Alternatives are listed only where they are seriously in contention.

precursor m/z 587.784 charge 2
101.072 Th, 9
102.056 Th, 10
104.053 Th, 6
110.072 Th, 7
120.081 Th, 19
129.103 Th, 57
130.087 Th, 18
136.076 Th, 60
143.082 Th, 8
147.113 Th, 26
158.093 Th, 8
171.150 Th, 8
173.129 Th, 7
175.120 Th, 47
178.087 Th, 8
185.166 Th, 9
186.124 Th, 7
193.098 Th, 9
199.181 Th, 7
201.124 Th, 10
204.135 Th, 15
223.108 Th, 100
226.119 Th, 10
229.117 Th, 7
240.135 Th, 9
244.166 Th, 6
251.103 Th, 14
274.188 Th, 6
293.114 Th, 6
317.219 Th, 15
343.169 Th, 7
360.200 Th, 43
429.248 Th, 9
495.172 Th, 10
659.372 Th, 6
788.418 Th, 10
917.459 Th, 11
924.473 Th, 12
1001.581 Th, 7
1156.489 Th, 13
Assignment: SYDSYEILGK 90%
Calculated monoisotopic mass: 1173.5554 Da
Bond coverage: 4 of 9
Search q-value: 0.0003
Taxon: Homo sapiens
Order taken from the database: S1-Y2, D3-I7
Explained peaks: y1 at 147.113 | y2 at 204.135 | y3 at 317.219 | y8 at 924.473 | b2 at 251.103 | y1-H2O at 129.103 | y1-NH3 at 130.087 | y2-H2O at 186.124 | a2 at 223.108 | int DSYE at 495.172 | imm(E) at 102.056 | imm(Y) at 136.076

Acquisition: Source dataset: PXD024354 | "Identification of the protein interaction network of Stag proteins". Sample: Homo sapiens. The study maps chromatin-bound STAG1 (SA1) interaction partners in HCT116 cells with and without acute auxin-induced RAD21 (cohesin) degradation. SA1 immunoprecipitations from untreated, auxin-treated, control siRNA and SA1 siRNA cells, plus IgG mock pulldowns, were compared by label-free quantification in three biological replicates. Sample conditions: strain: HCT116 RAD21-mAID-mClover OsTIR1; material: chromatin-bound protein immunoprecipitate. Enzyme used for proteolysis: trypsin. Acquisition was done on Q Exactive. Fragment m/z values are singly charged equivalents where a charge could be assigned, and as recorded otherwise.